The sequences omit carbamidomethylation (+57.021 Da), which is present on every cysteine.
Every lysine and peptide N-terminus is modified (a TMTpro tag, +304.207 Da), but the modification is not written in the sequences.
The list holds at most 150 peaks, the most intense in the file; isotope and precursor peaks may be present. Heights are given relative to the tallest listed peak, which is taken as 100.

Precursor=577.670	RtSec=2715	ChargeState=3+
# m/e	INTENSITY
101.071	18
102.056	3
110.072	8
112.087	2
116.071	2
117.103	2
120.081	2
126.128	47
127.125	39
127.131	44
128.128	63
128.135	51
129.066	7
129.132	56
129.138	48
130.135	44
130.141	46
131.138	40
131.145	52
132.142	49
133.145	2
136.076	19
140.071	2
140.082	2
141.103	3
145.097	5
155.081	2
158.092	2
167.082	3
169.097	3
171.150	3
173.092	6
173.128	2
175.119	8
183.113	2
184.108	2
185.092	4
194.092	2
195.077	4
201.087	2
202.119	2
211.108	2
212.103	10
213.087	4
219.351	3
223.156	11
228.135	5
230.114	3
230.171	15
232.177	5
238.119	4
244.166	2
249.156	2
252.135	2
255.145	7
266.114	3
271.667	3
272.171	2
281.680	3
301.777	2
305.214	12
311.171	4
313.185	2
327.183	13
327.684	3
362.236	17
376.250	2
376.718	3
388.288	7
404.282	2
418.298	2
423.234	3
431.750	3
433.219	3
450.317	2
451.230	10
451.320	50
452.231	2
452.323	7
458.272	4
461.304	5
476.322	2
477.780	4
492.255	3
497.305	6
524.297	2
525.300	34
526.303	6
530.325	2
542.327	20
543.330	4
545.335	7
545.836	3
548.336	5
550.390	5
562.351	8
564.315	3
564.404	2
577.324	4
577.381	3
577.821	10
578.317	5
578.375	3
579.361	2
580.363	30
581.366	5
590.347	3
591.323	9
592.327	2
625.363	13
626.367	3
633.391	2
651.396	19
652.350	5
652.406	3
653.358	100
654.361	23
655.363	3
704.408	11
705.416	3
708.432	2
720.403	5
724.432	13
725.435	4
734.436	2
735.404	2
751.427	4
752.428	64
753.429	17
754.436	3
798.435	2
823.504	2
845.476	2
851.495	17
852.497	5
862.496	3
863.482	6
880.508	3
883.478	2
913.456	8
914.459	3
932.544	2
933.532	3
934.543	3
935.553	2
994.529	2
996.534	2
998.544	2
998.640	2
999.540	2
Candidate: GYQVVQTAEK
Probability correct: 99%
Modified residues: only the fixed ones
Formula: C65[13C]14H129N15[15N]4O23
Explained intensity: 76%
Bonds covered: 8 of 9
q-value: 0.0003
Neutral mass: 1729.988 Da
Order taken from the database: Q6-T7
Annotation: 101.071 is immonium Q, 102.056 is immonium E, 126.128 is tag reporter, 127.125 is tag reporter, 127.131 is tag reporter, 128.128 is tag reporter, 128.135 is tag reporter, 129.132 is tag reporter, 129.138 is tag reporter, 130.135 is tag reporter, 130.141 is tag reporter, 131.138 is tag reporter, 131.145 is tag reporter, 132.142 is tag reporter, 133.145 is tag reporter, 136.076 is immonium Y, 145.097 is TA-CO internal, 155.081 is TA-H2O internal, 173.092 is TA internal, 201.087 is AE internal, 202.119 is QT-CO internal, 212.103 is QT-H2O internal, 228.135 is QV internal, 230.114 is QT internal, 281.680 is y2-H2O++, 305.214 is intact tag, 362.236 is b1, 431.750 is y5-H2O++, 451.320 is y1, 452.323 is y1 M+1, 497.305 is a2, 525.300 is b2, 526.303 is b2 M+1, 562.351 is y2-H2O, 580.363 is y2, 581.366 is y2 M+1, 625.363 is a3, 626.367 is a3 M+1, 633.391 is y3-H2O, 651.396 is y3, 652.406 is y3 M+1, 653.358 is b3, 654.361 is b3 M+1, 655.363 is b3 M+2, 724.432 is a4, 725.435 is a4 M+1, 734.436 is y4-H2O, 735.404 is b4-NH3, 752.428 is b4, 753.429 is b4 M+1, 754.436 is b4 M+2, 823.504 is a5, 851.495 is b5, 852.497 is b5 M+1, 862.496 is y5-H2O, 863.482 is y5-NH3, 880.508 is y5

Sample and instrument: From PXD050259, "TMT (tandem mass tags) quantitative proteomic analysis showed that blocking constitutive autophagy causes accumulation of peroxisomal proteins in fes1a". The sample was prepared from Arabidopsis thaliana. Conditions of this sample: material: seedlings; medium: MS solid medium. Proteins were digested with trypsin. These are HCD spectra acquired on Q Exactive HF.